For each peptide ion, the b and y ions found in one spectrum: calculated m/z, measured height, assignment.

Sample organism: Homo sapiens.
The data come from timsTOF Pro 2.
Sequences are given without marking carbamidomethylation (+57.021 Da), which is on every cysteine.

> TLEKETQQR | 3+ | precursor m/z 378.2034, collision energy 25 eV
303.18|18 y2
431.24|28 y3
459.74|52 y7++
532.28|86 y4
661.33|100 y5
789.42|10 y6

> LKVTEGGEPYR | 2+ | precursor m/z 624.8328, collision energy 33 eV
242.19|29 b2
338.18|8 y2
341.25|26 b3
435.24|43 y3
442.30|13 b4
564.28|6 y4
571.34|19 b5
621.30|28 y5
628.37|7 b6
678.32|100 y6
685.39|2 b7
807.36|45 y7
814.43|7 b8
908.41|83 y8
1007.48|97 y9
1074.55|6 b10
1135.57|9 y10

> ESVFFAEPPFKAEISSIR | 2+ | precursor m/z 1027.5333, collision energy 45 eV
316.15|86 b3
575.35|53 y5
681.32|24 b6
1151.54|41 b10
1244.70|45 y11
1350.67|100 b12
1373.74|84 y12
1444.78|25 y13

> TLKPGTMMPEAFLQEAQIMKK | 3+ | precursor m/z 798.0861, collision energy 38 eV
406.25|92 y3
488.27|56 y8++
519.33|92 y4
544.81|100 y9++
598.36|61 b6
647.39|38 y5
718.38|75 y12++
718.43|23 y6
729.40|67 b7
766.91|87 y13++
773.39|34 b14++
847.47|21 y7
860.44|54 b8
975.53|34 y8
1025.51|34 y18++
1086.53|21 b10
1088.61|18 y9
1089.56|100 y19++
1157.57|77 b11
1417.72|38 b13
1532.81|36 y13
1663.85|39 y14

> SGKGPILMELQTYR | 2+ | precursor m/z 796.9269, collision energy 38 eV
273.16|27 b3
330.18|90 b4
338.18|76 y2
439.23|47 y3
540.31|89 b6
567.29|93 y4
653.40|66 b7
680.37|100 y5
784.44|57 b8
809.42|54 y6
940.46|81 y7
1026.57|26 b10
1053.54|12 y8
1166.62|39 y9
1255.67|12 b12
1263.68|39 y10
1320.70|46 y11
1418.73|30 b13

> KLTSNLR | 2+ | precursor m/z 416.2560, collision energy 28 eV
288.20|12 y2
402.25|25 y3
489.28|13 y4
590.33|100 y5
703.41|37 y6

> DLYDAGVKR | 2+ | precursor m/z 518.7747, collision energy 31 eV
229.12|3 b2
303.21|10 y2
392.18|5 b3
402.28|7 y3
459.30|40 y4
507.21|4 b4
530.34|100 y5
578.25|1 b5
635.27|2 b6
645.37|87 y6
808.43|64 y7
921.52|1 y8

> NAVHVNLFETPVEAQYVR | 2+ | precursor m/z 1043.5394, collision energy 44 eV
274.19|86 y2
285.16|15 b3
422.21|70 b4
437.25|33 y3
521.28|58 b5
565.31|64 y4
635.33|77 b6
636.35|88 y5
748.41|52 b7
765.39|100 y6
895.48|71 b8
961.51|68 y8
1024.52|33 b9
1062.56|35 y9
1125.57|35 b10
1191.60|35 y10
1338.67|64 y11
1451.75|56 y12
1521.77|15 b14
1664.86|39 y14

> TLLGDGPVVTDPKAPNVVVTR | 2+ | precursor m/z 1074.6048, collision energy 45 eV
500.27|100 b5
557.29|25 b6
753.41|100 b8
784.47|58 y7
855.50|23 y8
1068.56|54 b11
1080.65|96 y10
1195.68|21 y11
1364.74|79 b14

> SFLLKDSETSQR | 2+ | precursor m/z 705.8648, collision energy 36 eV
235.11|45 b2
303.18|16 y2
348.19|39 b3
390.21|6 y3
461.28|25 b4
491.26|44 y4
589.37|5 b5
620.30|5 y5
704.40|10 b6
707.33|45 y6
791.43|18 b7
822.36|49 y7
950.45|100 y8
1063.54|35 y9
1176.62|6 y10
1236.61|19 b11

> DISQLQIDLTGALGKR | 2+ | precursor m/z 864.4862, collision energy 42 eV
360.24|48 y3
473.32|84 y4
557.29|22 b5
685.35|22 b6
798.44|62 b7
815.51|100 y8
913.46|28 b8
930.54|66 y9
1171.68|42 y11
1284.76|20 y12

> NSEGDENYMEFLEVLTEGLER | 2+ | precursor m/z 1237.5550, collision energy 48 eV
304.16|41 y2
417.25|67 y3
474.27|100 y4
503.17|84 b5
603.31|57 y5
632.22|90 b6
704.36|54 y6
817.44|71 y7
916.51|17 y8
1040.36|33 b9
1045.55|60 y9
1158.64|67 y10
1169.41|17 b10
1305.70|56 y11
1316.47|94 b11
1429.56|68 b12
1558.60|17 b13
1565.79|83 y13
1657.67|73 b14